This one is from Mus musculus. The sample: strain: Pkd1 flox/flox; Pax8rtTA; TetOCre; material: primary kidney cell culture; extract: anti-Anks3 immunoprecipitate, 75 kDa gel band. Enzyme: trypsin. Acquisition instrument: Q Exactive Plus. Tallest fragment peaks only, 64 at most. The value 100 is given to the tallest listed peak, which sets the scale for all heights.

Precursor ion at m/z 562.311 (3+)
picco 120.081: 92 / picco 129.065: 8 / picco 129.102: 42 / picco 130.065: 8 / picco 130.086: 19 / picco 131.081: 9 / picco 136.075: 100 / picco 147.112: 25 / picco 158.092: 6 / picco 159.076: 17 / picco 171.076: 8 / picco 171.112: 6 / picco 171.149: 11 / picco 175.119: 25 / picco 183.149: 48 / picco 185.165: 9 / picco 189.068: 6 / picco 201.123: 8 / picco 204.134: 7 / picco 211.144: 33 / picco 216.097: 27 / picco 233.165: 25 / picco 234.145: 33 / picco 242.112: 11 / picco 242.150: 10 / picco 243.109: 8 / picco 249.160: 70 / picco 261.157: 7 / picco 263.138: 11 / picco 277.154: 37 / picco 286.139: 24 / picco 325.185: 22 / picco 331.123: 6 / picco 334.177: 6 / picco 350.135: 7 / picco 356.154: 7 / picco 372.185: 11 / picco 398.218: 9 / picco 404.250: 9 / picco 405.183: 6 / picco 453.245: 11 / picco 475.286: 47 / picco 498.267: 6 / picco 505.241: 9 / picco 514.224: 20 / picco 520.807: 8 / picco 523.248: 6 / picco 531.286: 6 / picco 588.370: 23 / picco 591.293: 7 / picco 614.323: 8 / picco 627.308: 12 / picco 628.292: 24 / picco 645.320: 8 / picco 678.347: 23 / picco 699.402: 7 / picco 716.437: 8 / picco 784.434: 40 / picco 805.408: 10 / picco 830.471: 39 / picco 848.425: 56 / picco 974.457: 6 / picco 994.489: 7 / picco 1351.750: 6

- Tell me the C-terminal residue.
  The residue is lysine (K).

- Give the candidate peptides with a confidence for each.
  ASNTSALPINQIAAVSK
Certainty: firm

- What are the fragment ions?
  y1 = 147.11, y2 = 234.15, y4 = 404.25, y5 = 475.29, y6 = 588.37, y8 = 830.47, y10^2+ = 520.81, b2 = 159.08, b7 = 645.32, y1-18 = 129.10, y1-17 = 130.09, y7-17 = 699.40, b4-18 = 356.15, b6-18 = 514.22, b7-18 = 627.31, b7-17 = 628.29, a2 = 131.08, internal AAV = 242.15, internal PIN = 325.19, internal PINQ = 453.25

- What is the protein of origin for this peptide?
  Trifunctional enzyme subunit alpha, mitochondrial (Hadha, Q8BMS1), residues 473 to 489.

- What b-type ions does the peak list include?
  b2 and b7.